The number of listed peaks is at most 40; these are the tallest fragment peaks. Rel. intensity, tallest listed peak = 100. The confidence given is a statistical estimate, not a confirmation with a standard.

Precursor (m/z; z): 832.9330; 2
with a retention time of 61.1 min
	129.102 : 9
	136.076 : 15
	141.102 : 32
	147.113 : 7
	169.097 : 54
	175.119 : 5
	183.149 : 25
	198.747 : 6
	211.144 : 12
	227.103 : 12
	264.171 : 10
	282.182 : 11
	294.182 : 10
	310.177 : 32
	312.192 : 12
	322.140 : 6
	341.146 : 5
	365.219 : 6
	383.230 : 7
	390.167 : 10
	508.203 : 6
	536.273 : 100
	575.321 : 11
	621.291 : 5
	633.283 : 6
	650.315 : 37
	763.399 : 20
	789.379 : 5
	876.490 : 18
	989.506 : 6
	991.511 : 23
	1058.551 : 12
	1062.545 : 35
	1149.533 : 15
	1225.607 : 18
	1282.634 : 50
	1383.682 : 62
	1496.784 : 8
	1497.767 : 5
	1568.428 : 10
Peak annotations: [(147.113, "y1"), (310.177, "y2"), (536.273, "y4"), (650.315, "y5"), (763.399, "y6"), (876.490, "y7"), (991.511, "y8"), (1062.545, "y9"), (1225.607, "y10"), (1282.634, "y11"), (1383.682, "y12"), (169.097, "b2"), (282.182, "b3"), (383.230, "b4"), (789.379, "b8"), (129.102, "y1-H2O"), (633.283, "y5-NH3"), (264.171, "b3-H2O"), (365.219, "b4-H2O"), (141.102, "a2"), (183.149, "internal PI-CO"), (211.144, "internal PI"), (227.103, "internal PE"), (294.182, "internal PIT-H2O"), (312.192, "internal PIT"), (322.140, "internal TGY"), (341.146, "internal NPE"), (390.167, "internal PEY"), (136.076, "immonium Y")]
Peptide matches:
  APITGYADLLNPEYK (99%)
Modifications: none | Formula: C77H117N17O24 | Calculated mass: 1663.8457 Da | Matched intensity: 88% | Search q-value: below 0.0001 | Protein match: ABC transporter, solute-binding protein (FUT82_08720, A0A0B7GSH4) | Position in protein: 139-153 | Precursor neutral mass: 1663.851 Da | Stretches of unproven order: A1-P2, P12-E13

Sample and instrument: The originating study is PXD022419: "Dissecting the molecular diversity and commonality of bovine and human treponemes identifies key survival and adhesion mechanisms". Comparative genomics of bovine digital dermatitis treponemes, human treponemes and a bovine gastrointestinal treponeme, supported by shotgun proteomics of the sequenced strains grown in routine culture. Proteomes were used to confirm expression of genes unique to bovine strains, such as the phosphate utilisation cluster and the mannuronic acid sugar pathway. Recorded for this sample: organism: Treponema phagedenis; material: cell pellet. The proteins had been digested by trypsin. Spectra from Q Exactive.